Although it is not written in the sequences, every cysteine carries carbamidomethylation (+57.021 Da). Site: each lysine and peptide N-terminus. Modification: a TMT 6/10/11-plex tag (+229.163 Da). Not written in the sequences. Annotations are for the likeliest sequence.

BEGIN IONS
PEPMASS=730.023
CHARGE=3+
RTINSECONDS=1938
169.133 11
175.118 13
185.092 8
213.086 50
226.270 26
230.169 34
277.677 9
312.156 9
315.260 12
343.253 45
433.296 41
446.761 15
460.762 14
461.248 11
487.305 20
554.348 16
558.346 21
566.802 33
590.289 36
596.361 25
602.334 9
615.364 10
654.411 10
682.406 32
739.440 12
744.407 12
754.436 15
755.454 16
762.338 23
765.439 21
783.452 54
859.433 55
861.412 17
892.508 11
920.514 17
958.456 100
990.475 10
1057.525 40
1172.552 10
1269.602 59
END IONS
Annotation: 230.169 (whole tag) | 433.296 (y2) | 487.305 (b3) | 558.346 (b4) | 596.361 (y3) | 615.364 (b5) | 744.407 (b6) | 754.436 (y5) | 859.433 (b7) | 990.475 (b8)
Match: TGVAGEDMQDNSGTYGK - 0.99
PTMs: only the fixed ones; Elemental formula: C85[13C]8H148N22[15N]2O34S; Calculated mass: 2187.0520 Da; Share of listed intensity explained: 25%; Bond coverage: 9 of 16; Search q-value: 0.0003; Protein: Protein kinase C delta type (PRKCD, Q05655); Neutral mass: 2187.047 Da

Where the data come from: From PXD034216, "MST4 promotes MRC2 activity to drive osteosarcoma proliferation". The specimen is from Homo sapiens. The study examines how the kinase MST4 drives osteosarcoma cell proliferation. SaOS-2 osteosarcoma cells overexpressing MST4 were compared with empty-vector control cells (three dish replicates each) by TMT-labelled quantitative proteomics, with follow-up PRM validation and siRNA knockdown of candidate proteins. Sample conditions: strain: SaOS-2; material: osteosarcoma cells; tmt mix: MST4 overexpression and empty vector control, three replicates each. Protease used: trypsin. Mass spectrometer Orbitrap Fusion, fragmentation HCD.